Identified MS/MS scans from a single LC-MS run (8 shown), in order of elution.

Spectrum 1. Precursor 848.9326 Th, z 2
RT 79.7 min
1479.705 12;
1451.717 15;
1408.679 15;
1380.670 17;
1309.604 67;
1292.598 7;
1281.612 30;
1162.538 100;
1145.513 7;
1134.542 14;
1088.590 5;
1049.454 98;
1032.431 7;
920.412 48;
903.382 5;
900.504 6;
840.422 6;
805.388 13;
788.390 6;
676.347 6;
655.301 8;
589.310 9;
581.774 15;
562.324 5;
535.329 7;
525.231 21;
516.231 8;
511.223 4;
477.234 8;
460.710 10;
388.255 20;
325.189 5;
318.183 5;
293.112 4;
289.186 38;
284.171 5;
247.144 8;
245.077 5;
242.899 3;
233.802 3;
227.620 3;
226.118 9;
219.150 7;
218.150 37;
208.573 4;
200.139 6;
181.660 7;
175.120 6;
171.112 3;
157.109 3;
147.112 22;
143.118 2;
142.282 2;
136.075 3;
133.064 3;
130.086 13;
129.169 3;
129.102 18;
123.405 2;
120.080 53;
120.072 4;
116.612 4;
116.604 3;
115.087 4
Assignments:
- imm F, 120.080
- y1-H2O, 129.102
- y1-NH3, 130.086
- internal VA-CO, 143.118
- y1, 147.112
- internal VA, 171.112
- y2-H2O, 200.139
- y2, 218.150
- internal FV-CO, 219.150
- internal ED, 245.077
- internal FV, 247.144
- y3, 289.186
- internal FVA, 318.183
- y4, 388.255
- b8²⁺, 460.710
- b9-H2O²⁺, 516.231
- b9²⁺, 525.231
- y5, 535.329
- b10²⁺, 581.774
- b5, 589.310
- b11²⁺, 655.301
- b6, 676.347
- b7, 805.388
- parent-NH3²⁺, 840.422
- b8-NH3, 903.382
- b8, 920.412
- b9-NH3, 1032.431
- b9, 1049.454
- a10, 1134.542
- b10-NH3, 1145.513
- b10, 1162.538
- a11, 1281.612
- b11, 1309.604
- b12, 1408.679
- a13, 1451.717
- b13, 1479.705
Sequences that fit:
1. RLTSMSEDELFVAAK: 0.99
Elemental formula: C73H121N19O25S | Bond coverage: 10 of 14 | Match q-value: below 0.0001 | Source protein: Pyridoxal 5'-phosphate synthase subunit PdxS (pdxS, P9WII9) | Species: Mycobacterium tuberculosis | Measured neutral mass: 1695.851 Da

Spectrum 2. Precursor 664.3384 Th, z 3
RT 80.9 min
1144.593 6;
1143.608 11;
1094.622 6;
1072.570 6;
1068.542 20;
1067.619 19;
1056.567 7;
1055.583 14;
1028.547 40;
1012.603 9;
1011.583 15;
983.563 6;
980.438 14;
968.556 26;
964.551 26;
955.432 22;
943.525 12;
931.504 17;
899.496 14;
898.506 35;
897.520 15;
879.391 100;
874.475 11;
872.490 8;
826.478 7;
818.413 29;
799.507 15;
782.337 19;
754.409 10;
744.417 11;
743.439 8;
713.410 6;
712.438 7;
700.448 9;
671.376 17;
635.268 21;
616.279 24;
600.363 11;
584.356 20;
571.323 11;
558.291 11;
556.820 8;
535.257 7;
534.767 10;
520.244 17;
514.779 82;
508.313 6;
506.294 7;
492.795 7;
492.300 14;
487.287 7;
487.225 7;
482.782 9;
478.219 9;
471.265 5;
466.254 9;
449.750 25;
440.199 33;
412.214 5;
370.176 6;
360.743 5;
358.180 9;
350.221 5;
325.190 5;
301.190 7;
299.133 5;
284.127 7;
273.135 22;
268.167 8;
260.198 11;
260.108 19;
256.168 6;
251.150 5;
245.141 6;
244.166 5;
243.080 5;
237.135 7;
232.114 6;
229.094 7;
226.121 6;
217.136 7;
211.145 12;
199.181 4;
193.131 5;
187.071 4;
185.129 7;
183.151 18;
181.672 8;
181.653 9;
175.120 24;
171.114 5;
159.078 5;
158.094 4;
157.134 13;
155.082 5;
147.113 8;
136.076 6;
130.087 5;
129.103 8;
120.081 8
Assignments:
- imm F, 120.081
- y1-NH3, 158.094
- y1, 175.120
- b2, 237.135
- internal PGI, 268.167
- internal GPGI, 325.190
- b3, 350.221
- y7²⁺, 440.199
- b9²⁺, 449.750
- b4, 487.287
- b10²⁺, 506.294
- y4, 520.244
- b11²⁺, 556.820
- b5, 600.363
- y5, 635.268
- b7, 744.417
- y6, 782.337
- y7, 879.391
- b9, 898.506
- y8, 980.438
- b10, 1011.583
- b11-H2O, 1094.622
Sequences that fit:
1. VHLHISGPGITPFDTEDR: 0.99
Elemental formula: C88H135N25O28 | Bond coverage: 12 of 17 | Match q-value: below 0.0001 | Source protein: Probable membrane protein (Rv0686, I6XVZ6) | Species: Mycobacterium tuberculosis | Measured neutral mass: 1989.993 Da
Likely also present: ADIPIM(+15.99)LGAEGPK (2+, m/z 664.35): y1 147.113, b2 187.071, y2 244.166, y3 301.190, y6 558.291, y7 671.376, y8 818.413, y9 931.504, y10 1028.547

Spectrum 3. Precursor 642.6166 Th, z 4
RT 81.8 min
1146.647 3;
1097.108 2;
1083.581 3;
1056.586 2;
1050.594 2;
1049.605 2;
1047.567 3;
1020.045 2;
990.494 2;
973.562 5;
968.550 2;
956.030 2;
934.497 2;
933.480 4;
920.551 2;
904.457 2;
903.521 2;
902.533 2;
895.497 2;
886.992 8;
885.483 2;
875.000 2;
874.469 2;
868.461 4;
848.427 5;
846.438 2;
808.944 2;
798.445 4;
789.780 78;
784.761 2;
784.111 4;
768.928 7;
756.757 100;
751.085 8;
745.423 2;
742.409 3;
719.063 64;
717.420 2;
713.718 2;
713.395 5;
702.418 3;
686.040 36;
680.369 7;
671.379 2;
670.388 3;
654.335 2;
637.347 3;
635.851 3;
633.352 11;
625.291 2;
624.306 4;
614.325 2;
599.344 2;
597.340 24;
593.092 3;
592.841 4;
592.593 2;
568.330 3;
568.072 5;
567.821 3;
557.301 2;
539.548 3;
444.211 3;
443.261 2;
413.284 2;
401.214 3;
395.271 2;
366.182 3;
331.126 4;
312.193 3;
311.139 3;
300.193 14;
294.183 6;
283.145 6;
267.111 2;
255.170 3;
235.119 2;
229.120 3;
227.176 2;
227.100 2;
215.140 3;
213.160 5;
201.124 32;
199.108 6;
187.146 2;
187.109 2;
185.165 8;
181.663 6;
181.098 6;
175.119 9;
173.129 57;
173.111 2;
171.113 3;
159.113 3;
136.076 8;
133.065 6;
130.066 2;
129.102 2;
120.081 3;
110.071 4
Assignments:
- imm H, 110.071
- a2, 173.129
- y1, 175.119
- internal LV-CO, 185.165
- internal IT-CO, 187.146
- b2, 201.124
- internal LV, 213.160
- internal IT, 215.140
- internal VE, 229.120
- internal HP, 235.119
- internal EH, 267.111
- b3, 300.193
- y3, 401.214
- y19⁴⁺, 567.821
- y19⁴⁺ 13C, 568.072
- y15³⁺, 597.340
- y10²⁺, 599.344
- y5-NH3, 654.335
- y17³⁺, 686.040
- y18³⁺, 719.063
- y19³⁺, 756.757
- y13²⁺, 768.928
- y20³⁺, 789.780
- b21³⁺, 798.445
- y7-NH3, 868.461
- y7, 885.483
- y15-NH3²⁺, 886.992
- y15²⁺, 895.497
- y17-NH3²⁺, 1020.045
Sequences that fit:
1. SLVLVEHPRPEIAQITLNRPER: 0.90
Elemental formula: C113H191N35O33 | Bond coverage: 10 of 21 | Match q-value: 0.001 | Source protein: Probable enoyl-CoA hydratase EchA12 (echA12, P9WNN7) | Species: Mycobacterium tuberculosis | Measured neutral mass: 2566.437 Da
Likely also present: SLDGLQIDAPVR (2+, m/z 642.35): y5 557.301, y6 670.388, y9 968.550, y10 1083.581

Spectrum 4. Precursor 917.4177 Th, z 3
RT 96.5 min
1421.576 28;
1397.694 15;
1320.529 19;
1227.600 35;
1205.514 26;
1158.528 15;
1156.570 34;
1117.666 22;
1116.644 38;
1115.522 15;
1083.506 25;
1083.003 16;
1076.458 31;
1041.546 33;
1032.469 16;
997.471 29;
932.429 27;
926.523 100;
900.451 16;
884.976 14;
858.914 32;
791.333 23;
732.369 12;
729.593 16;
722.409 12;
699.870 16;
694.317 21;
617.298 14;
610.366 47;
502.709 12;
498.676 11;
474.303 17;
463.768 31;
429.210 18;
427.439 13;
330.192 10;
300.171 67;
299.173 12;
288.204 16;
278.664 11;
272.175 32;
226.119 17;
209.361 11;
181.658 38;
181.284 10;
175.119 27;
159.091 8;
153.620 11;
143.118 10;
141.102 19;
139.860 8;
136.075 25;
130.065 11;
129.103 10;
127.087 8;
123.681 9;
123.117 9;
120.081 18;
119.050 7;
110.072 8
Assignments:
- imm H, 110.072
- imm F, 120.081
- y1, 175.119
- y2, 288.204
- y8²⁺, 463.768
- y4, 474.303
- y16²⁺, 858.914
- y8, 926.523
- y17²⁺, 932.429
- y19²⁺, 1032.469
- y9, 1041.546
- y20²⁺, 1083.003
- y20²⁺ 13C, 1083.506
- y10, 1156.570
- y11, 1227.600
- y13, 1397.694
Sequences that fit:
1. GDGGGLETAEFGM(+15.99)DGLADDPAFHSVLR: 0.90
Elemental formula: C117H176N32O43S | Bond coverage: 12 of 26 | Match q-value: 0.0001 | Source protein: Fluoroquinolones export ATP-binding protein Rv2688c (Rv2688c, P9WQL7) | Species: Mycobacterium tuberculosis | Measured neutral mass: 2749.231 Da

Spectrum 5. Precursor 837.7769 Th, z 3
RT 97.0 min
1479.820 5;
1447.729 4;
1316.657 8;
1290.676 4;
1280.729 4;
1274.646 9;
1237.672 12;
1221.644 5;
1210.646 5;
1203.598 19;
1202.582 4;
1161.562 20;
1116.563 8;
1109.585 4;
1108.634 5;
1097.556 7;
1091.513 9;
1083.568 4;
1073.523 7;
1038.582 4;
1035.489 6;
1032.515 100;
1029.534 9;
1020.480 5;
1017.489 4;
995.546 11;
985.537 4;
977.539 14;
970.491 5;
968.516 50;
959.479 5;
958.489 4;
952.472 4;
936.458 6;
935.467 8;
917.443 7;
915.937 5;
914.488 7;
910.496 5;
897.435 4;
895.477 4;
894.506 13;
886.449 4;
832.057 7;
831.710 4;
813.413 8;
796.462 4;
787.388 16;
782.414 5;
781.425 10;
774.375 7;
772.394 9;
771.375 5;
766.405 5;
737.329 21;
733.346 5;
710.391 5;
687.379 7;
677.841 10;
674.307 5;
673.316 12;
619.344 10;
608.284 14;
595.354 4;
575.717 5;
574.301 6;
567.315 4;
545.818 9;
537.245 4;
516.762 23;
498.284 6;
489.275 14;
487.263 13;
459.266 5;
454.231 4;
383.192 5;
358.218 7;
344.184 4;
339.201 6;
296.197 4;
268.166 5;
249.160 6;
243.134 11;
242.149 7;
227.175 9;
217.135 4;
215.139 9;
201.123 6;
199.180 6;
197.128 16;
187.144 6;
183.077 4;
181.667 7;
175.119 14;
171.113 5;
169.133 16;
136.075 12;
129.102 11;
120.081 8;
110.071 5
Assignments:
- y1, 175.119
- b2-NH3, 183.077
- internal PVA, 268.166
- internal PVV, 296.197
- internal TLE, 344.184
- internal PVAD, 383.192
- internal PVADA, 454.231
- b10-H2O²⁺, 489.275
- b10²⁺, 498.284
- y9²⁺, 516.762
- y4, 537.245
- b11-H2O²⁺, 545.818
- internal PVADAL, 567.315
- b6, 595.354
- y5, 608.284
- b12²⁺, 619.344
- b7, 710.391
- y6, 737.329
- y7-CH4SO, 772.394
- b8, 781.425
- b9, 894.506
- y8-H2O, 917.443
- y8, 935.467
- y9-CH4SO, 968.516
- b10-H2O, 977.539
- b10, 995.546
- y9, 1032.515
- y20-H2O²⁺, 1083.568
- y10-CH4SO, 1097.556
- b11, 1108.634
- b21-H2O²⁺, 1109.585
- y10, 1161.562
- y11-CH4SO, 1210.646
- b12, 1237.672
- y11, 1274.646
- b14, 1479.820
Sequences that fit:
1. AQKPVADALTLELEPVVEANM(+15.99)TR: 0.99
Elemental formula: C108H183N29O37S | Bond coverage: 14 of 22 | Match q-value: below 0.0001 | Source protein: Putative acyl-[acyl-carrier-protein] desaturase DesA2 (desA2, P9WNZ5) | Species: Mycobacterium tuberculosis | Measured neutral mass: 2510.309 Da

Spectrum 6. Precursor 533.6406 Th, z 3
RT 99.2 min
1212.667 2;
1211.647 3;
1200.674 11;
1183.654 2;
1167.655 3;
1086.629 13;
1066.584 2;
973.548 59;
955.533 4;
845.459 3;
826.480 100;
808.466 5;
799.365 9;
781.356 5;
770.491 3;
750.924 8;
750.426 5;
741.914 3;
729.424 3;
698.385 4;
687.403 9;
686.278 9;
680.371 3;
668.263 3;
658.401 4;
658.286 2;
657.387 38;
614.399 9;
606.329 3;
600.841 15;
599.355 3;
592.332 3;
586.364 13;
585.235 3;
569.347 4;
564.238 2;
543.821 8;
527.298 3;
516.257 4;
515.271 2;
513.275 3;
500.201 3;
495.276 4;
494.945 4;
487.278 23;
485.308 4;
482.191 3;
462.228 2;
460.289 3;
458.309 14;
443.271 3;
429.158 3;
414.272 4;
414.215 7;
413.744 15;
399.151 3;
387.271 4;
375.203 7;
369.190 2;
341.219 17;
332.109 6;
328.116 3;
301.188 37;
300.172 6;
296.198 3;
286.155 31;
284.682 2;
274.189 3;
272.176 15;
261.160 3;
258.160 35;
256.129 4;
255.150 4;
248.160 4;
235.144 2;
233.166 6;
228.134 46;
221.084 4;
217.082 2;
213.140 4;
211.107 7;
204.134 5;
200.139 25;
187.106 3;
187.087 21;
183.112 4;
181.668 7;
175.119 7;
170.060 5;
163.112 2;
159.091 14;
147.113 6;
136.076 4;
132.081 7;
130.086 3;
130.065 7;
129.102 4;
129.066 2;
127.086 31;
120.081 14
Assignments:
- imm F, 120.081
- y1-H2O, 129.102
- y1-NH3, 130.086
- y1, 147.113
- imm W, 159.091
- internal IN-CO, 200.139
- internal IN, 228.134
- internal IF-CO, 233.166
- y2, 248.160
- a2, 258.160
- internal IF, 261.160
- internal WI-CO, 272.176
- b2, 286.155
- internal WI, 300.172
- internal INI, 341.219
- internal PDR, 369.190
- internal NIF, 375.203
- y7²⁺, 413.744
- internal WIN, 414.215
- y8²⁺, 487.278
- b4-H2O, 495.276
- internal FPDR, 516.257
- internal WINI, 527.298
- y9²⁺, 543.821
- y10-NH3²⁺, 592.332
- y10²⁺, 600.841
- y5, 614.399
- y11²⁺, 657.387
- internal PDRPLT, 680.371
- y6, 729.424
- y12-NH3²⁺, 741.914
- y12²⁺, 750.426
- y12²⁺ 13C, 750.924
- y7-H2O, 808.466
- y7, 826.480
- y8-H2O, 955.533
- y8, 973.548
- y9, 1086.629
- y10-NH3, 1183.654
- y10, 1200.674
Sequences that fit:
1. VWINIFPDRPLTK: 0.99
Elemental formula: C77H119N19O18 | Bond coverage: 10 of 12 | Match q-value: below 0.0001 | Source protein: Large ribosomal subunit protein uL16 (rplP, P9WHD5) | Species: Mycobacterium tuberculosis | Measured neutral mass: 1597.900 Da

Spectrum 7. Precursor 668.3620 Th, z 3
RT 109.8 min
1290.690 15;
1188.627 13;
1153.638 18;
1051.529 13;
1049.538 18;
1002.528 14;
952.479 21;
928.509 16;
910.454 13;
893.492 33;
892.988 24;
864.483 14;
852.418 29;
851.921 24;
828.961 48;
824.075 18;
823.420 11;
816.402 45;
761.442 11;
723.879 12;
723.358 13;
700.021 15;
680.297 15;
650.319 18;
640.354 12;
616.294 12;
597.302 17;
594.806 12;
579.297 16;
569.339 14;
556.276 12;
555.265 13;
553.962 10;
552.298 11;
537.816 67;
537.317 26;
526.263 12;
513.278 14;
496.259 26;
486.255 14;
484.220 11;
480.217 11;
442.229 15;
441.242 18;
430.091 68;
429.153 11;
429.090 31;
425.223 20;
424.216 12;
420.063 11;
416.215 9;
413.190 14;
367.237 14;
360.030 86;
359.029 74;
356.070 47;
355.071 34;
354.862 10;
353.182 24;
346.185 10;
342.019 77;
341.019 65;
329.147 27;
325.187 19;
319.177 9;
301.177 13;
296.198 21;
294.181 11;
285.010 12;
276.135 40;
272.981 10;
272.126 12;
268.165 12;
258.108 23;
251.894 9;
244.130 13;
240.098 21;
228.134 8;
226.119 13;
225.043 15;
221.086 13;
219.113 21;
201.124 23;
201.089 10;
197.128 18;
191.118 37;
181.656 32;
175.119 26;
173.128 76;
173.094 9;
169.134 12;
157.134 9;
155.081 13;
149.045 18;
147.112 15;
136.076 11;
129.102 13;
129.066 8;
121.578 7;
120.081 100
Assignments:
- imm F, 120.081
- y1-H2O, 129.102
- y1, 147.112
- a2, 191.118
- b2, 219.113
- b3, 276.135
- y2, 294.181
- y5-H2O²⁺, 319.177
- y3-NH3, 424.216
- y3, 441.242
- y4, 556.276
- y15²⁺, 828.961
- y16²⁺, 864.483
- y17²⁺, 892.988
- y17²⁺ 13C, 893.492
- y18²⁺, 928.509
- y10, 1153.638
- y11, 1290.690
Sequences that fit:
1. FAGAPVVAHSAVQLVDFFK: 0.99
Elemental formula: C96H143N23O24 | Bond coverage: 10 of 18 | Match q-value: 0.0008 | Source protein: Uncharacterized protein Rv2077c (Rv2077c, P9WLL1) | Species: Mycobacterium tuberculosis | Measured neutral mass: 2002.064 Da

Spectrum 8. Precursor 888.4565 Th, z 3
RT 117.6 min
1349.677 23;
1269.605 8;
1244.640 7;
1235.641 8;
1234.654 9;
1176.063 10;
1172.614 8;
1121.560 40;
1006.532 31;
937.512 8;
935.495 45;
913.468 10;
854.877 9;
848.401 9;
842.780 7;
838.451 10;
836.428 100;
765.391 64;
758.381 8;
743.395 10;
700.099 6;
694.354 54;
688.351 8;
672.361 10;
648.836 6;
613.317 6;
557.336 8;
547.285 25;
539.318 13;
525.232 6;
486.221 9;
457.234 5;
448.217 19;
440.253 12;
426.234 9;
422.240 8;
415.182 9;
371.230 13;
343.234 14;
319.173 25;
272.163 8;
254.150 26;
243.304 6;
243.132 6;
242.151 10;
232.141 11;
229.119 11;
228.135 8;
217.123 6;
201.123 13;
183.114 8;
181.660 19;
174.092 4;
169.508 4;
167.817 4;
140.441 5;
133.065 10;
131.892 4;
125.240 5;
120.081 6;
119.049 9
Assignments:
- imm F, 120.081
- b2-H2O, 183.114
- b2, 201.123
- internal DL, 229.119
- y2, 232.141
- internal LQ, 242.151
- b3-H2O, 254.150
- b3, 272.163
- y3, 319.173
- a4, 343.234
- b4, 371.230
- internal ADLD, 415.182
- b5-H2O, 440.253
- y4, 448.217
- b6-H2O, 539.318
- y5, 547.285
- b6, 557.336
- b7, 672.361
- y6, 694.354
- b8, 743.395
- y7, 765.391
- y8, 836.428
- b10-H2O, 913.468
- y9, 935.495
- y10, 1006.532
- y11, 1121.560
- b12, 1172.614
- y12, 1234.654
- y13, 1349.677
Sequences that fit:
1. ISAVSVDASTLQAADLDAVAAFVESGR: 0.99
Elemental formula: C114H187N31O42 | Bond coverage: 19 of 26 | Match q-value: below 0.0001 | Source protein: Cobalamin-independent methionine synthase MetE C-terminal/archaeal domain-containing protein (Rv3015c, I6YAW3) | Species: Mycobacterium tuberculosis | Measured neutral mass: 2662.348 Da

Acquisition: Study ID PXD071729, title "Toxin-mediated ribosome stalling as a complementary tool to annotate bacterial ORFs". Species: Mycobacterium tuberculosis H37Rv. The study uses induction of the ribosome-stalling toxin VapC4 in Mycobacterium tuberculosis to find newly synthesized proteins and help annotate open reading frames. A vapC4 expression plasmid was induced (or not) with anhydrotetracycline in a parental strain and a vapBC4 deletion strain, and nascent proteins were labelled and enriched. Digestion: trypsin. MS instrument: Orbitrap Eclipse.